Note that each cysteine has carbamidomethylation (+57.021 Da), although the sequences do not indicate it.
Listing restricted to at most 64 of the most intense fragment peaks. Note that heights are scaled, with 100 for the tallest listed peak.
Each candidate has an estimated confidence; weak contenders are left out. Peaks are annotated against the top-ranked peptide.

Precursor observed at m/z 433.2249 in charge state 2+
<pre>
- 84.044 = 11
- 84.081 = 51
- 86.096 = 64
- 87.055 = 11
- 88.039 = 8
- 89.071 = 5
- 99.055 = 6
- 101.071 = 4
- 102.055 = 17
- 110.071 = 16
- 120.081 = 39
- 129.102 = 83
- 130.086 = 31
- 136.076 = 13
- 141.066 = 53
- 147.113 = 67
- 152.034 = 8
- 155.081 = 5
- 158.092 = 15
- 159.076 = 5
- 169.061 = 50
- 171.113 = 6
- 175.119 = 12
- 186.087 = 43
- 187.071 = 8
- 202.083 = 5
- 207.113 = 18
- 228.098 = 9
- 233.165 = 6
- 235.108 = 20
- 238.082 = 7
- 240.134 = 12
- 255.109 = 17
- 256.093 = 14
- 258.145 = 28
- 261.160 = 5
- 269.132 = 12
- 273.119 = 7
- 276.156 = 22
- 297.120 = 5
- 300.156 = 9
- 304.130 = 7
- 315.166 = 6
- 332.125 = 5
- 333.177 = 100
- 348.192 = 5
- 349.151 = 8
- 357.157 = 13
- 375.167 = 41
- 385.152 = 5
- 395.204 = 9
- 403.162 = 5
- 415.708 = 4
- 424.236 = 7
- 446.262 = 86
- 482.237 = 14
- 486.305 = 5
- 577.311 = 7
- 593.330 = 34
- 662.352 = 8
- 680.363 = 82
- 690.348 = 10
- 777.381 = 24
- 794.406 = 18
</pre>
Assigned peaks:
- 84.081: imm K-NH3
- 86.096: imm L/I
- 87.055: imm N
- 129.102: y1-H2O
- 130.086: y1-NH3
- 136.076: imm Y
- 147.113: y1
- 158.092: a2
- 169.061: b2-NH3
- 186.087: b2
- 300.156: int. AN[Deamidated]L
- 332.125: b3-NH3
- 349.151: b3
- 403.162: b4-NH3
- 446.262: y4
- 680.363: y6
- 777.381: y7-NH3
- 794.406: y7
Hits:
- ANYAAN[Deamidated]LK (very strong)
Theoretical neutral mass: 864.4341 Da
Precursor mass error: +1.3 ppm
Share of listed intensity explained: 50%
Cleavages seen: 5 of 7

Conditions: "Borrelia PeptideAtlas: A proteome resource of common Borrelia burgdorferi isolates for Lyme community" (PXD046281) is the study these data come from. Source species: Borreliella burgdorferi. Recorded for this sample: run type: fraction series; strain: B31-5A4; extract: total proteome, high pH reversed-phase fractionation; fraction: fraction 11.